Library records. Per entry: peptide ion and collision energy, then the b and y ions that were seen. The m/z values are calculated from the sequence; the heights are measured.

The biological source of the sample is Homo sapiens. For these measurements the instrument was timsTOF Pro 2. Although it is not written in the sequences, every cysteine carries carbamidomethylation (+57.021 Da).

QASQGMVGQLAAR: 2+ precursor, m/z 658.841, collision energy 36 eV
287.135[23.3%] b3
317.193[16.9%] y3
415.194[33.2%] b4
430.277[24.9%] y4
558.336[29.2%] y5
603.255[9.6%] b6
615.357[67.8%] y6
702.324[15.6%] b7
714.426[63.5%] y7
759.345[16.3%] b8
845.466[31.9%] y8
887.404[17.3%] b9
902.488[100.0%] y9
1030.546[25.9%] y10
1071.525[23.6%] b11
1117.578[31.6%] y11
1142.562[7.3%] b12
1188.615[15.3%] y12

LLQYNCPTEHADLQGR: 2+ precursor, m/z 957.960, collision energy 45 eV
355.234[52.3%] b3
360.199[46.7%] y3
473.283[8.4%] y4
588.310[45.8%] y5
632.340[47.7%] b5
659.347[100.0%] y6
792.371[69.1%] b6
796.406[24.3%] y7
925.449[50.5%] y8
1123.549[78.5%] y10
1283.580[58.0%] y11
1442.637[41.1%] b12
1560.686[33.6%] y13

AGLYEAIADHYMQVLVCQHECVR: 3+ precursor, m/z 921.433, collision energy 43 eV
434.218[46.7%] y3
534.256[29.2%] b5
563.261[69.2%] y4
605.293[42.5%] b6
700.320[31.7%] y5
732.335[57.5%] b13++
779.868[75.0%] y12++
781.869[20.0%] b14++
789.414[100.0%] b8
828.378[65.8%] y6
887.945[63.3%] b16++
904.441[72.5%] b9
967.961[7.5%] b17++
987.443[32.5%] y15++
988.409[83.3%] y7
1022.961[44.2%] y16++
1087.477[56.7%] y8
1115.022[67.5%] y18++
1179.543[60.0%] y19++
1200.561[16.7%] y9
1204.563[34.2%] b11

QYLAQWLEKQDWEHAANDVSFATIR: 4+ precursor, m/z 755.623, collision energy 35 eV
288.203[50.0%] y2
304.182[56.3%] y5++
347.698[85.2%] y6++
389.251[40.1%] y3
460.288[56.3%] y4
582.804[55.6%] y11++
604.309[43.0%] b5
607.356[52.8%] y5
651.333[55.6%] y12++
694.388[100.0%] y6
715.855[57.0%] y13++
790.388[60.5%] b6
793.457[46.5%] y7
795.391[61.3%] b12++
866.408[67.6%] y15++
903.472[41.6%] b7
908.484[33.8%] y8
930.437[95.8%] y16++
994.485[62.0%] y17++
1022.527[40.1%] y9
1032.515[35.2%] b8
1059.006[63.4%] y18++
1093.564[26.0%] y10
1114.014[58.4%] b18++
1115.548[71.1%] y19++
1164.601[31.7%] y11
1207.064[54.9%] b20++
1208.588[78.2%] y20++

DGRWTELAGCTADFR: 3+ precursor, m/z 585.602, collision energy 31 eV
305.153[61.3%] y5++
322.187[81.3%] y2
329.157[43.3%] b3
373.167[68.7%] b6++
429.709[60.6%] b7++
437.214[34.0%] y3
465.227[36.0%] b8++
508.251[40.0%] y4
515.236[63.3%] b4
609.299[58.0%] y5
616.284[55.3%] b5
717.309[46.7%] b13++
745.326[51.3%] b6
769.330[100.0%] y6
826.351[84.7%] y7
858.410[90.0%] b7
897.388[32.7%] y8
929.448[41.3%] b8
986.469[30.7%] b9

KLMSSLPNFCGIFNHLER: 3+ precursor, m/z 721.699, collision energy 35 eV
277.656[48.7%] y4++
373.227[51.3%] b3
408.212[56.0%] y6++
417.246[19.9%] y3
460.259[35.6%] b4
464.754[78.0%] y7++
493.264[26.2%] y8++
547.291[39.8%] b5
554.305[65.4%] y4
589.788[38.7%] b10++
646.814[60.7%] y10++
660.375[36.1%] b6
668.347[27.2%] y5
674.841[43.5%] b12++
752.362[44.5%] y12++
757.428[12.6%] b7
808.904[53.4%] y13++
815.416[100.0%] y6
852.420[41.4%] y14++
871.471[21.5%] b8
895.936[34.5%] y15++
928.500[41.9%] y7
961.456[56.5%] y16++
985.521[45.0%] y8
994.990[30.4%] b17++
1017.998[54.4%] y17++
1018.539[28.3%] b9
1145.552[46.1%] y9
1235.591[30.4%] b11
1292.620[24.6%] y10
1348.675[31.4%] b12
1406.663[16.2%] y11
1503.716[23.6%] y12

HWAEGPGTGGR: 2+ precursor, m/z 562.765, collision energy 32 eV
324.146[43.1%] b2
390.210[22.6%] y4
395.183[24.9%] b3
524.225[22.2%] b4
544.284[25.9%] y6
581.247[22.2%] b5
601.305[94.3%] y7
730.348[73.0%] y8
735.321[20.5%] b7
801.385[100.0%] y9
836.369[15.1%] b8
893.390[13.1%] b9
987.464[20.9%] y10